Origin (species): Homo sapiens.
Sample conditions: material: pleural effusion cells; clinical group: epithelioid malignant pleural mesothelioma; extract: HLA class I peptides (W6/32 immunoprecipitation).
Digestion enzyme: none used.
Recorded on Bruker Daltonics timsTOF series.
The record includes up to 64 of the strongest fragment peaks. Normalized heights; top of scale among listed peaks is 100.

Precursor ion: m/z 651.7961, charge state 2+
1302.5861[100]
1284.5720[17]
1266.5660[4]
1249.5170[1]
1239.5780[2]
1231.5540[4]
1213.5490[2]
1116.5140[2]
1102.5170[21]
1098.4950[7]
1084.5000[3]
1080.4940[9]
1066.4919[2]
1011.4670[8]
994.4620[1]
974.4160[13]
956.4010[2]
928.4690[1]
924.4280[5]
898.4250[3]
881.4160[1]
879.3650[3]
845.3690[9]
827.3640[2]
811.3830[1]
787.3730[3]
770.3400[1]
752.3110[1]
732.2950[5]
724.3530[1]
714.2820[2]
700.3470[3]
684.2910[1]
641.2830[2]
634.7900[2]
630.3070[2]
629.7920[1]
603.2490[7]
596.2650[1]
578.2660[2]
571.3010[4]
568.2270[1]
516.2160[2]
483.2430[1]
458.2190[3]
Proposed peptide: AEKELESHSSW
Assignment confidence: 0.99
PTMs: none
Molecular formula: C56H83N15O21
Explained intensity: 80%
Taxon: Homo sapiens
Neutral mass: 1301.578 Da
Order not fixed by the main ion series: none
Fragment assignments: 1302.5861 -> precursor, 1102.5170 -> y9, 974.4160 -> y8, 845.3690 -> y7, 1080.4940 -> b10-H2O, 1011.4670 -> b9, 1098.4950 -> b10, 603.2490 -> y5, 732.2950 -> y6, 924.4280 -> b8, 571.3010 -> b5, 1231.5540 -> y10, 458.2190 -> b4, 1084.5000 -> y9-H2O, 787.3730 -> b7, 700.3470 -> b6, 956.4010 -> y8-H2O, 827.3640 -> y7-H2O, 516.2160 -> y4, 1213.5490 -> y10-H2O, 714.2820 -> y6-H2O, 994.4620 -> b9-NH3, 770.3400 -> b7-NH3